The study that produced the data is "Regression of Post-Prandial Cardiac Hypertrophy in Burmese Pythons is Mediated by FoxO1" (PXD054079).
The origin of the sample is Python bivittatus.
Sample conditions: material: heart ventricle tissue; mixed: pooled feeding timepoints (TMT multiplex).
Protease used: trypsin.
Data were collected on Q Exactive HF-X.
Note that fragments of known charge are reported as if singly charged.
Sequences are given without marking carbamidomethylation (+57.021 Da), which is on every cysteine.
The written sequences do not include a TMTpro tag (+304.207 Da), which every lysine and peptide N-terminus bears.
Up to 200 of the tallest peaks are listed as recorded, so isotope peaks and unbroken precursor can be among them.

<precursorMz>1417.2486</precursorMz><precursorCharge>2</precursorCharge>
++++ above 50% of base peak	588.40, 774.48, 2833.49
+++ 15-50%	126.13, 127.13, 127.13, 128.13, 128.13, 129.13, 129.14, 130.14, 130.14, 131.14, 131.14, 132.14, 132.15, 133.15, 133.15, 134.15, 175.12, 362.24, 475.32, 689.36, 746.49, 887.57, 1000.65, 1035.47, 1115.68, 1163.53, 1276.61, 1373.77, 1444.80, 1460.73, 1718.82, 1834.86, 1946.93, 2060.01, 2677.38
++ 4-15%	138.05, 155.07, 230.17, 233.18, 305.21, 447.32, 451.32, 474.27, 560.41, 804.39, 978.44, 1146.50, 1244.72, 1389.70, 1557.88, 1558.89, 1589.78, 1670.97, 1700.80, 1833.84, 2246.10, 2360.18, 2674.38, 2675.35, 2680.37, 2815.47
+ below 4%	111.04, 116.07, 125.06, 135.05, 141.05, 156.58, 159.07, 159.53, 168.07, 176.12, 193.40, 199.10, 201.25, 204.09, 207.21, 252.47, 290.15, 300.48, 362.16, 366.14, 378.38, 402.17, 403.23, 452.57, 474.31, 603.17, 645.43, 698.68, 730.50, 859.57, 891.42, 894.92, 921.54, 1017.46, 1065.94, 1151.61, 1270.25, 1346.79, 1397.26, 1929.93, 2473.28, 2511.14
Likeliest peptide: GLLWILDEEALIQGSSDSQALDR, very high
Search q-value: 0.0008
Order not shown by the fragments: S18-Q19
What each peak is: 126.13 (reporter), 127.13 (reporter), 127.13 (reporter), 128.13 (reporter), 128.13 (reporter), 129.13 (reporter), 129.14 (reporter), 130.14 (reporter), 130.14 (reporter), 131.14 (reporter), 131.14 (reporter), 132.14 (reporter), 132.15 (reporter), 133.15 (reporter), 133.15 (reporter), 134.15 (reporter), 175.12 (y1), 176.12 (y1 iso1), 290.15 (y2), 305.21 (whole tag), 362.24 (b1), 402.17 (int(DSQA)), 403.23 (y3), 447.32 (a2), 474.27 (y4), 475.32 (b2), 560.41 (a3), 588.40 (b3), 689.36 (y6), 746.49 (a4), 774.48 (b4), 804.39 (y7), 859.57 (a5), 887.57 (b5), 891.42 (y8), 978.44 (y9), 1000.65 (b6), 1017.46 (y10-H2O), 1035.47 (y10), 1115.68 (b7), 1146.50 (y11-NH3), 1163.53 (y11), 1244.72 (b8), 1276.61 (y12), 1373.77 (b9), 1389.70 (y13), 1444.80 (b10), 1460.73 (y14), 1557.88 (b11), 1558.89 (b11 iso1), 1589.78 (y15), 1670.97 (b12), 1700.80 (y16-H2O), 1718.82 (y16), 1833.84 (y17), 1946.93 (y18), 2060.01 (y19), 2246.10 (y20), 2833.49 (precursor)